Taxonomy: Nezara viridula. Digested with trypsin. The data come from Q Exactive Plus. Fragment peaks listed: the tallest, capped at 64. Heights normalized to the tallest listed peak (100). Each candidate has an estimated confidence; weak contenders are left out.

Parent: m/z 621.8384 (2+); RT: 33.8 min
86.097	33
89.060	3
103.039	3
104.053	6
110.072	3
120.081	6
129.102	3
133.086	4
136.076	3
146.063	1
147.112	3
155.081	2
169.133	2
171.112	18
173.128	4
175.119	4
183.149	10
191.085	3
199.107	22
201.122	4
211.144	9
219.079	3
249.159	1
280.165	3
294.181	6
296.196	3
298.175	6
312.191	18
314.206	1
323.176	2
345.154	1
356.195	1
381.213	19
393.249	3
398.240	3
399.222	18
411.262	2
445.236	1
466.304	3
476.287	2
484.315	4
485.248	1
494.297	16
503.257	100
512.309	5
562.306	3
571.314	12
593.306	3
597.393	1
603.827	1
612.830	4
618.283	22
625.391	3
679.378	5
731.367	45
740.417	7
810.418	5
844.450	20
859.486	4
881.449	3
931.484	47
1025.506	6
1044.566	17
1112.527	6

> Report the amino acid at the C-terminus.
That is arginine (R).

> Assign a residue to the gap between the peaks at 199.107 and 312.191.
gap=113.084; residue=leucine or isoleucine (L/I); residue mass=113.084

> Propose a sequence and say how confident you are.
TPLSIIDPSSGR
Reliability: 99%

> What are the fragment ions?
86.097 immonium L/I
171.112 a_2
173.128 int. LS-CO
175.119 y_1
183.149 int. PL-CO
199.107 b_2
201.122 int. LS
211.144 int. PL
280.165 int. PLS-H2O
294.181 b_3-H2O
296.196 int. LSI-H2O
298.175 int. PLS
312.191 b_3
314.206 int. LSI
381.213 b_4-H2O
399.222 b_4
411.262 int. PLSI
484.315 a_5
485.248 y_5-H2O
494.297 b_5-H2O
503.257 y_5
512.309 b_5
562.306 y_11-H2O^2
571.314 y_11^2
597.393 a_6
612.830 parent-H2O^2
618.283 y_6
625.391 b_6
731.367 y_7
740.417 b_7
844.450 y_8
931.484 y_9
1044.566 y_10

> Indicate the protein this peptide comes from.
Uncharacterized protein (NEZAVI_LOCUS5994, A0A9P0MLB3), residues 261 to 272.

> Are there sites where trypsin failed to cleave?
Missed cleavages: none.

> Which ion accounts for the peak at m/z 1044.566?
The ion observed at m/z 1044.566 is y_10. It represents the last 10 residues (LSIIDPSSGR), charge 1+.

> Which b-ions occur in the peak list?
b2, b3, b4, b5, b6 and b7.